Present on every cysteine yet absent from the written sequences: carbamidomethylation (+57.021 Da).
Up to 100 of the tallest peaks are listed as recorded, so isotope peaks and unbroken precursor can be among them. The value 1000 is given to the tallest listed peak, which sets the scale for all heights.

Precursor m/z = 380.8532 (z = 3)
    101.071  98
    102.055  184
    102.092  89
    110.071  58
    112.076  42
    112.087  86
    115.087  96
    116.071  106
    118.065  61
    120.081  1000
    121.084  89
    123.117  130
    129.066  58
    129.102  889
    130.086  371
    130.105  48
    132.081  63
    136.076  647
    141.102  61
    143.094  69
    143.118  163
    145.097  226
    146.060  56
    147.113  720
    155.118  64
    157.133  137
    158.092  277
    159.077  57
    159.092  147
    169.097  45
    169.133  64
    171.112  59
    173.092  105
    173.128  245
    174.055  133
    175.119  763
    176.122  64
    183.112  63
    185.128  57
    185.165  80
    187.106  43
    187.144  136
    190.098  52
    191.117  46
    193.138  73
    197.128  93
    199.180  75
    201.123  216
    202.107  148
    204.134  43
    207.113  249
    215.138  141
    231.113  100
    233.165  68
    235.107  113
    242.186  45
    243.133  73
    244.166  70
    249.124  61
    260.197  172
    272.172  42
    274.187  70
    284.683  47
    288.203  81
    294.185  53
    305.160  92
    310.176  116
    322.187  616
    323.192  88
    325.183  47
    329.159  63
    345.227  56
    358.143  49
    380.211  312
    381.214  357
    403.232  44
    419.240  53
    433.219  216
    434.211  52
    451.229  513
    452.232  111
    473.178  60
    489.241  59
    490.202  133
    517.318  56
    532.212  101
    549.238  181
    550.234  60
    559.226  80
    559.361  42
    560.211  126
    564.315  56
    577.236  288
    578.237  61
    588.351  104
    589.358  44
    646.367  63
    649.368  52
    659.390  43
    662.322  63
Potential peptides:
  W(diox)RDSLEFR, 0.90
Modified residues: dioxidation on W1
Elemental formula: C50H73N15O16
Theoretical neutral mass: 1139.5360 Da
Error: +1.6 ppm
Bonds covered: 5 of 7
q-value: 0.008
Protein: Alpha-1-antichymotrypsin (SERPINA3, P01011)
Organism: Homo sapiens
Measured neutral mass: 1139.538 Da
Assignments: 102.055 = immonium E; 112.087 = immonium R-NH3; 120.081 = immonium F; 121.084 = immonium F isotope; 158.092 = y1-NH3+; 159.092 = immonium W; 175.119 = y1+; 176.122 = y1+ isotope; 305.160 = y2-NH3+; 322.187 = y2+; 323.192 = y2+ isotope; 433.219 = y3-H2O+; 451.229 = y3+; 452.232 = y3+ isotope; 473.178 = b3-NH3+; 490.202 = b3+; 549.238 = a4+; 559.226 = b4-H2O+; 560.211 = b4-NH3+; 564.315 = y4+; 577.236 = b4+; 578.237 = b4+ isotope

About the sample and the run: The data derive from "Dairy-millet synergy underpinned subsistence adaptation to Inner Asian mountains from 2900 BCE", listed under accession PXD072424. The sample material stems from Homo sapiens. Conditions of this sample: material: dental calculus; extract: EDTA demineralization, FASP tryptic digest. Proteolysis was carried out with trypsin. Recorded on Q Exactive HF.